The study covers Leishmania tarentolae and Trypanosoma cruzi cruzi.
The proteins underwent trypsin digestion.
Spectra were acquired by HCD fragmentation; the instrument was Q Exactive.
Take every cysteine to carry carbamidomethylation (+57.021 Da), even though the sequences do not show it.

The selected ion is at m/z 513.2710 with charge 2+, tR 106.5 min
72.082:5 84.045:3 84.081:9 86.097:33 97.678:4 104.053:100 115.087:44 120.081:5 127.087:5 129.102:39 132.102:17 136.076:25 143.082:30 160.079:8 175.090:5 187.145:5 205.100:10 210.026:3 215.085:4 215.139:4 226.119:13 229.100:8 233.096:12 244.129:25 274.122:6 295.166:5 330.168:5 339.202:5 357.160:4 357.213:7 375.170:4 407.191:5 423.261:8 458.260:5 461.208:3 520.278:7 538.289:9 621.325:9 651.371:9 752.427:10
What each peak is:
mz,ion
132.10,y1
295.17,y2
423.26,y3
538.29,y4
651.37,y5
752.43,y6
143.08,b2
274.12,b3
375.17,b4
520.28,y4-H2O
357.16,b4-H2O
115.09,a2
187.15,int TL-CO
205.10,int MT-CO
215.09,int MT-H2O
215.14,int TL
233.10,int MT
244.13,int DK
330.17,int TLD
357.21,int LDK
407.19,int DKY
458.26,int TLDK
461.21,int MTLD
84.08,imm(K-NH3)
86.10,imm(L/I)
104.05,imm(M)
136.08,imm(Y)
Rank 1: AAMTLDKYL - high, 99%
Theoretical neutral mass: 1024.5263 Da
Error: +1.1 ppm
Cleavages seen: 7 of 8
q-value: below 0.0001
Neutral mass: 1024.527 Da
Residues whose order the peaks leave open: none